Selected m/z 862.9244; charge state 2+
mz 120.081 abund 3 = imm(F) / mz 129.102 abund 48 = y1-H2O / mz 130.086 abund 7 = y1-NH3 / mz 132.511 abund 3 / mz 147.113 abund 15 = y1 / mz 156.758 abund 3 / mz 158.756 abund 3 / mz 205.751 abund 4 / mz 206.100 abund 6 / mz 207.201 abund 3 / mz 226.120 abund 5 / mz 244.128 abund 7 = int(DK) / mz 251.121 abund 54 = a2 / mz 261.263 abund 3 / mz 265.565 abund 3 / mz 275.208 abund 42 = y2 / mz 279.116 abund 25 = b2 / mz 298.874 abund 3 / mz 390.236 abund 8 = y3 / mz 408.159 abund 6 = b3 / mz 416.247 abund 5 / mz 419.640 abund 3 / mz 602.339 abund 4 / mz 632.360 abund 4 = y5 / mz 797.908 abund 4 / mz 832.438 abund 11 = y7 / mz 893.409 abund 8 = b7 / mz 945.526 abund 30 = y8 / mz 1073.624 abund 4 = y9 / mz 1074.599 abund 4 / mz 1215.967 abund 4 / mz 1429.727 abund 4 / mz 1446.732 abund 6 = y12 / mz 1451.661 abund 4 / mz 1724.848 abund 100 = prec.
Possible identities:
  MFEDEKLAEELDKK - secure, 99%
Precursor mass error: +0.2 ppm | Explained intensity: 85% | Backbone bonds with an ion: 9 of 13 | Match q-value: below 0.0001 | Observed mass: 1723.834 Da | Residues the ladder does not order: M1-F2, D4-E5, A8-E9, E10-L11

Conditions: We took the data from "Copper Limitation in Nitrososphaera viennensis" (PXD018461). Sample organism: Nitrososphaera viennensis EN76. Recorded for this sample: strain: EN76; material: cells; treatment: copper limitation (TETA chelator); time: 13 days; extract: TRIzol protein extract. Proteins were proteolysed with trypsin. Data acquired on Q Exactive Plus. Processing: isotope clusters collapsed and converted to charge 1; other peaks left as measured.